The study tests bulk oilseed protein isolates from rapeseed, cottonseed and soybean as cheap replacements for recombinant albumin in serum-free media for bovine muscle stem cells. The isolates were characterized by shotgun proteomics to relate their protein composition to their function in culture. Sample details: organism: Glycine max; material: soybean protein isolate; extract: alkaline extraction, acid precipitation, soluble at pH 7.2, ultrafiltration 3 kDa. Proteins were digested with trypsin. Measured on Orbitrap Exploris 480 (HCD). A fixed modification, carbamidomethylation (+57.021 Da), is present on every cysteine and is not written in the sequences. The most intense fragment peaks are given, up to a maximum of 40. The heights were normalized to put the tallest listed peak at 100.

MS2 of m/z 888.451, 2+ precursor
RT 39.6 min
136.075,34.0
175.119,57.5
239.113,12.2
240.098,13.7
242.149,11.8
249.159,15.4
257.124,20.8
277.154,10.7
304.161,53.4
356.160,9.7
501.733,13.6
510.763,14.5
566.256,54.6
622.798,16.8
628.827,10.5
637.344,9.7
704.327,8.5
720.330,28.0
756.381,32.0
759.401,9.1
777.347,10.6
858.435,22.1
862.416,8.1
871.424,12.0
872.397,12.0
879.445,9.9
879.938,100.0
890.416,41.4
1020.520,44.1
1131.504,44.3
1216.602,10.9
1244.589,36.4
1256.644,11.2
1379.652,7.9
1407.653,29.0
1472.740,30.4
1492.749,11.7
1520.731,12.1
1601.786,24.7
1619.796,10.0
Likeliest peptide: [Gln->pyro-Glu]-QFPFPRPPHQKEER
Assignment confidence: highly likely
Formula: C82H118N24O21
Intensity explained: 45%
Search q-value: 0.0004
Fragment matches:
136.075,34.0 [?]
175.119,57.5 [y1]
239.113,12.2 [?]
240.098,13.7 [?]
242.149,11.8 [?]
249.159,15.4 [?]
257.124,20.8 [?]
277.154,10.7 [?]
304.161,53.4 [y2]
356.160,9.7 [b3]
501.733,13.6 [?]
510.763,14.5 [y8^2]
566.256,54.6 [?]
622.798,16.8 [?]
628.827,10.5 [y10-NH3^2]
637.344,9.7 [y10^2]
704.327,8.5 [?]
720.330,28.0 [?]
756.381,32.0 [b6]
759.401,9.1 [y12^2]
777.347,10.6 [?]
858.435,22.1 [?]
862.416,8.1 [?]
871.424,12.0 [?]
872.397,12.0 [?]
879.445,9.9 [prec-H2O^2]
879.938,100.0 [prec-NH3^2]
890.416,41.4 [?]
1020.520,44.1 [y8]
1131.504,44.3 [?]
1216.602,10.9 [?]
1244.589,36.4 [?]
1256.644,11.2 [y10-NH3]
1379.652,7.9 [?]
1407.653,29.0 [?]
1472.740,30.4 [b12]
1492.749,11.7 [?]
1520.731,12.1 [?]
1601.786,24.7 [b13]
1619.796,10.0 [?]